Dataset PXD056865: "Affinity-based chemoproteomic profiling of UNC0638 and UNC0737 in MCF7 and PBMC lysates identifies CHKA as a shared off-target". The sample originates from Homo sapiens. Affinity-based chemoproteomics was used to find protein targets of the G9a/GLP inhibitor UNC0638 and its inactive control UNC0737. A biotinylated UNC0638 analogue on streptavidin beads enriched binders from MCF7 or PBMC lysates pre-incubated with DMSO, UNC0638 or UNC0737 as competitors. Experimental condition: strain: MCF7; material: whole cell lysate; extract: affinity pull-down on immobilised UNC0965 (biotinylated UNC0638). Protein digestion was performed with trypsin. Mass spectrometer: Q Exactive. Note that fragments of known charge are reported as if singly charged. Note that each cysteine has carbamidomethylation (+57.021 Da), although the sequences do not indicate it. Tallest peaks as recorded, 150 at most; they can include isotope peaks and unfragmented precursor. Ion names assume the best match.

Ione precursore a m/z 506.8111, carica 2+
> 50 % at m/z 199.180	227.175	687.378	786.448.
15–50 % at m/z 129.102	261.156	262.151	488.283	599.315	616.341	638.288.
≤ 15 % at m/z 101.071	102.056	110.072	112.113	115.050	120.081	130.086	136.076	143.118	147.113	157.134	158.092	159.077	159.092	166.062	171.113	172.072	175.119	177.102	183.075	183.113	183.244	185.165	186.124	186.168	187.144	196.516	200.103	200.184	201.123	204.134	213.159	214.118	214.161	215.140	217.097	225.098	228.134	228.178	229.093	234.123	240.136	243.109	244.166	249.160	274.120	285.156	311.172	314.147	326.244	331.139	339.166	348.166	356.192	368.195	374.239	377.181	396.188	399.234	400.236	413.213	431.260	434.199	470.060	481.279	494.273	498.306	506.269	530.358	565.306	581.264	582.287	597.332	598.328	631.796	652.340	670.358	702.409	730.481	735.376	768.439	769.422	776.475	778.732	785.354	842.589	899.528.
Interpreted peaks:
101.071 Imm-Q
115.050 internal GG
129.102 y1-H2O
130.086 y1-NH3
143.118 internal VA-CO
147.113 y1
171.113 internal VA
185.165 internal LV-CO
186.124 y2-H2O
186.168 internal LV-CO M+1
199.180 a2
200.103 internal AQ
200.184 a2 M+1
204.134 y2
213.159 internal LV
214.161 internal LV M+1
227.175 b2
228.134 internal GGL
228.178 b2 M+1
243.109 internal QGG
261.156 y3
285.156 internal GGLG
314.147 internal AQGG
326.244 b3
356.192 internal VAQG
374.239 y4
431.260 y5
488.283 y6
599.315 y7-NH3
616.341 y7
687.378 y8
769.422 y9-NH3
786.448 y9
899.528 y10
Best match: ILVAQGGLGGK, 0.99
Mods: none | Chemical formula: C45H81N13O13 | Calculated monoisotopic mass: 1011.6077 Da | Precursor error: -0.0 ppm | Backbone bonds with an ion: 10 of 10 | Source protein: GTP-binding protein 10 (GTPBP10, A4D1E9) | Precursor neutral mass: 1011.608 Da | Order not fixed by the main ion series: none